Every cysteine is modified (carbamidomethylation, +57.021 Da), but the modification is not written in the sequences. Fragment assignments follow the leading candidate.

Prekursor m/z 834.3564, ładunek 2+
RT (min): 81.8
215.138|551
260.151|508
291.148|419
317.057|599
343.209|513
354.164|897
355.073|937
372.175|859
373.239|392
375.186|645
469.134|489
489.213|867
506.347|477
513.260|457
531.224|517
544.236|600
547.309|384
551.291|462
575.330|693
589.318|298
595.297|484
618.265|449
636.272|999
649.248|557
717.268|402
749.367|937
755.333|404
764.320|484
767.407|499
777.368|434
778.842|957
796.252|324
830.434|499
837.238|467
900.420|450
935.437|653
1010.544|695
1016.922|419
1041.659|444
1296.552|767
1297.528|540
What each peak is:
489.21 y4
636.27 y5
749.37 y6
375.19 y6++
935.44 y7
1296.55 y10
372.18 b3
618.27 y5-H2O
354.16 b3-H2O
215.14 a2
Putative peptide: ELEMDDWLFDFAH
Est. probability: 0.65
Competing matches: anything else, 0.35

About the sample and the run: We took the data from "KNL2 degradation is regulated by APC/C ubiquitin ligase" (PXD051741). The sample was obtained from Arabidopsis thaliana. Sample conditions: extract: IgG bead affinity purification, in-gel tryptic digest. Digestion enzyme: trypsin. Spectra from maXis.